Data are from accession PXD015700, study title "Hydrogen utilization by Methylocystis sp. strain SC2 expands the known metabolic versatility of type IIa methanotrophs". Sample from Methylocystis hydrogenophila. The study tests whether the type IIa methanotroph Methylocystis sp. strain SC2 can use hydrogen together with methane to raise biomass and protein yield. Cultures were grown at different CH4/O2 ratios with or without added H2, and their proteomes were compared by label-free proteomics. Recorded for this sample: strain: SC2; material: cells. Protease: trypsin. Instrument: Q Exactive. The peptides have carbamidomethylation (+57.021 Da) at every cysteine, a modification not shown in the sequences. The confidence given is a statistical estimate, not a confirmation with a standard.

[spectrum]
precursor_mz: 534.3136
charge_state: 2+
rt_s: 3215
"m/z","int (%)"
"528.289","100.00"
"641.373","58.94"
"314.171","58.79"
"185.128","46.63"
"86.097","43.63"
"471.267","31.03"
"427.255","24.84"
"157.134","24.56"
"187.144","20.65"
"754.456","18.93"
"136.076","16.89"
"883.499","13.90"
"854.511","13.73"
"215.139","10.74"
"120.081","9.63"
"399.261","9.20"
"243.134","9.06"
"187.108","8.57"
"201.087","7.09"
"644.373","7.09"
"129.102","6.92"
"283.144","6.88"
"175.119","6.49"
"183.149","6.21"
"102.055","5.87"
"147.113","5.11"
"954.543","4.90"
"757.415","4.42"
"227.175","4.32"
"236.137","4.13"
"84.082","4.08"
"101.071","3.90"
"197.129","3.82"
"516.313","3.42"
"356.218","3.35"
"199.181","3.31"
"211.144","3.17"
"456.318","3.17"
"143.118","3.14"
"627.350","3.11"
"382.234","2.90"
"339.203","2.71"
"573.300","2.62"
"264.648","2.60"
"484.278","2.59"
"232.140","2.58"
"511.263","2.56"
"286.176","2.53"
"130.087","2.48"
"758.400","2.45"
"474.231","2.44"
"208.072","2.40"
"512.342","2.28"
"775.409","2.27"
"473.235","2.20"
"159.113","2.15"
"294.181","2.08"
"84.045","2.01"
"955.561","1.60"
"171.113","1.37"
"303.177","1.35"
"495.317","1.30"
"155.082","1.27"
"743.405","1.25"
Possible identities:
* LAELIGPAAGR (secure)
Modified residues: none
Calculated mass: 1066.6135 Da
Share of listed intensity explained: 76%
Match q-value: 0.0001
Order not shown by the fragments: P7-A8
Peaks accounted for: 175.119 -> y1, 232.140 -> y2, 303.177 -> y3, 471.267 -> y5, 236.137 -> y5²⁺, 528.289 -> y6, 264.648 -> y6²⁺, 641.373 -> y7, 754.456 -> y8, 883.499 -> y9, 954.543 -> y10, 185.128 -> b2, 314.171 -> b3, 427.255 -> b4, 511.263 -> y6-NH3, 157.134 -> a2, 286.176 -> a3, 399.261 -> a4, 143.118 -> int. IG-CO, 155.082 -> int. GP, 171.113 -> int. IG, 199.181 -> int. LI-CO, 201.087 -> int. AE, 215.139 -> int. EL-CO, 227.175 -> int. LI, 243.134 -> int. EL, 339.203 -> int. IGPA, 356.218 -> int. ELI, 84.045 -> immonium E-H2O, 86.097 -> immonium L/I, 102.055 -> immonium E